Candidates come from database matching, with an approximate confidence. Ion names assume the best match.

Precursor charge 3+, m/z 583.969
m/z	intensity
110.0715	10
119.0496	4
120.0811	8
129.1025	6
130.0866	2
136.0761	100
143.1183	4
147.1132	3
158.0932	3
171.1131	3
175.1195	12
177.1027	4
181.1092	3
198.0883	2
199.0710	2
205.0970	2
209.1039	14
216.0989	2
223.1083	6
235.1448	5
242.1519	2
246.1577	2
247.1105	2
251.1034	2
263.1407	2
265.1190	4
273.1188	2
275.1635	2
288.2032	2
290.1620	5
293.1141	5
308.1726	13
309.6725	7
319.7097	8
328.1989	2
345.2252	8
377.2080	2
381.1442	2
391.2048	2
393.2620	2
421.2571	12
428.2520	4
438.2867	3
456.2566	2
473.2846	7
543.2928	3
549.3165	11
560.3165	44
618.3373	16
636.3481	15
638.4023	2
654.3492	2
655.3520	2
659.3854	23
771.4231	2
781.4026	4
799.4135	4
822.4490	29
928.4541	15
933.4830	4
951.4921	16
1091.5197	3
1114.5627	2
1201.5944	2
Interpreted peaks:
  175.1195 y1 +R
  288.2032 y2 +L
  345.2252 y3 +G
  473.2846 y4 +Q
  560.3165 y5 +S
  659.3854 y6 +V
  822.4490 y7 +Y
  951.4921 y8 +E
  1114.5627 y9 +Y
  1201.5944 y10 +S
  209.1039 b2 +HA
  308.1726 b3 +V
  421.2571 b4 +L
  549.3165 b5 +Q
  275.1635 b5++
  636.3481 b6 +S
  799.4135 b7 +Y
  928.4541 b8 +E
  1091.5197 b9 +Y
  158.0932 y1-NH3
  328.1989 y3-NH3
  456.2566 y4-NH3
  543.2928 y5-NH3
  933.4830 y8-H2O
  290.1620 b3-H2O
  618.3373 b6-H2O
  309.6725 b6-H2O++
  781.4026 b7-H2O
  391.2048 b7-H2O++
  181.1092 a2
  393.2620 a4
  143.1183 int AV-CO
  171.1131 int AV
  198.0883 int QS-H2O
  216.0989 int QS
  223.1083 int SY-CO
  235.1448 int YV-CO
  242.1519 int LQ
  251.1034 int SY
  263.1407 int YV
  265.1190 int YE-CO
  273.1188 int SQG
  293.1141 int YE
  428.2520 int VLQS
  110.0715 immonium H
  136.0761 immonium Y
Candidates:
#1 HAVLQSYEYVSQGLR, 99%
Mods: none; Calculated mass: 1748.8846 Da; Matched intensity: 89%; Bonds covered: 13 of 14; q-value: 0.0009

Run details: Proteolysis was carried out with trypsin. The data were collected using HCD fragmentation.